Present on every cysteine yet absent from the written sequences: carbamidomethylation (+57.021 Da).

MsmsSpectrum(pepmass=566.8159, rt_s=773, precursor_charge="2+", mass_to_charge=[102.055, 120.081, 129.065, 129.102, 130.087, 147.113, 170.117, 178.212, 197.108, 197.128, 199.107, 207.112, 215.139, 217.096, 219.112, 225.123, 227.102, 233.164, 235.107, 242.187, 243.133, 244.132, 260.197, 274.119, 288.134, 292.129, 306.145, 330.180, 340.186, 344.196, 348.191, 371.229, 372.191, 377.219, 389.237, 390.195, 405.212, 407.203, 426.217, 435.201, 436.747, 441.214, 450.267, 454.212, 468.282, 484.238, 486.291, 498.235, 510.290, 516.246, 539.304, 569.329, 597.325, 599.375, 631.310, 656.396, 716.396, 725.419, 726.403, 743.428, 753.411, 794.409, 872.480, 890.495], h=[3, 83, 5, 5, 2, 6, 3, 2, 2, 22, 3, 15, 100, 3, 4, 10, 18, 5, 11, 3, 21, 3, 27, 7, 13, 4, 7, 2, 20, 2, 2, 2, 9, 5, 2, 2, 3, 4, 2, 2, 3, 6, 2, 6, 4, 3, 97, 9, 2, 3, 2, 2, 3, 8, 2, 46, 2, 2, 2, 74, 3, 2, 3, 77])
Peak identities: a1 at 102.06 | imm. F at 120.08 | y1-H2O at 129.10 | y1-NH3 at 130.09 | y1 at 147.11 | internal PE-CO at 199.11 | internal FS-CO at 207.11 | a2 at 215.14 | internal FS-H2O at 217.10 | b2-H2O at 225.12 | internal PE at 227.10 | internal FS at 235.11 | y2-H2O at 242.19 | b2 at 243.13 | y2 at 260.20 | internal FSG-H2O at 274.12 | internal FSG at 292.13 | internal IFS-H2O at 330.18 | internal LPE at 340.19 | internal IFS at 348.19 | y3-H2O at 371.23 | b3-H2O at 372.19 | y3 at 389.24 | internal IFSG at 405.21 | y8-H2O++ at 436.75 | y4-H2O at 468.28 | y4 at 486.29 | b5-H2O at 516.25 | y5 at 599.38 | y6 at 656.40 | y7-H2O at 725.42 | y7-NH3 at 726.40 | y7 at 743.43 | y8-H2O at 872.48 | y8 at 890.50
Assignment: EIFSGLPELK
Assignment confidence: 0.99
Next best: none close
PTMs: none; Share of listed intensity explained: 84%

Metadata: Proteolytic enzyme: trypsin. The mass spectrometer used for acquisition was Orbitrap Fusion Lumos.